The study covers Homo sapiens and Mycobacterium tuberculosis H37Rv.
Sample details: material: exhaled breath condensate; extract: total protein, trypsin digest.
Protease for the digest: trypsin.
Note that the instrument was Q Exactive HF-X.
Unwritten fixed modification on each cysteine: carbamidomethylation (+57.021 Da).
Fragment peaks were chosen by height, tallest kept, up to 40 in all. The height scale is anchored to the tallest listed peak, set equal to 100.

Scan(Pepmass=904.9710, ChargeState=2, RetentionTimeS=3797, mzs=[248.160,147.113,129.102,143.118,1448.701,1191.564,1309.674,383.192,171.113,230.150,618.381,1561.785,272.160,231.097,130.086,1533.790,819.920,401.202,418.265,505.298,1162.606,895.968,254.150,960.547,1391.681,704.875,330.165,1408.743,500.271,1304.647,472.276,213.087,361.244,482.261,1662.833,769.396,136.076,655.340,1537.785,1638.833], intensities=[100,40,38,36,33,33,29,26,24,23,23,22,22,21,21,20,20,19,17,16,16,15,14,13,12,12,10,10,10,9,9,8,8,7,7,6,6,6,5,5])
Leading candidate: GITEVFSDRADLSGITK
Probability: 99%
PTMs: none
Formula: C78H129N21O28
Precursor mass error: -2.3 ppm
Share of listed intensity explained: 99%
Bond coverage: 12 of 16
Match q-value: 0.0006
Specificity: one end was not made by the enzyme
Fragment matches: 248.160 y2, 147.113 y1, 129.102 y1-H2O, 143.118 a2, 1448.701 b14, 1191.564 b11, 1309.674 y12, 383.192 b4-H2O, 171.113 b2, 230.150 y2-H2O, 618.381 y6, 1561.785 b15, 272.160 b3, 231.097 int(TE), 130.086 y1-NH3, 1533.790 a15, 819.920 y15++, 401.202 b4, 418.265 y4, 505.298 y5, 1162.606 y11, 895.968 p-H2O++, 254.150 b3-H2O, 960.547 y9, 1391.681 b13, 704.875 y13++, 330.165 int(TEV), 1408.743 y13, 500.271 b5, 1304.647 b12, 472.276 a5, 213.087 int(TE-H2O), 361.244 y3, 482.261 b5-H2O, 1662.833 b16, 769.396 y14++, 655.340 y12++, 1537.785 y14, 1638.833 y15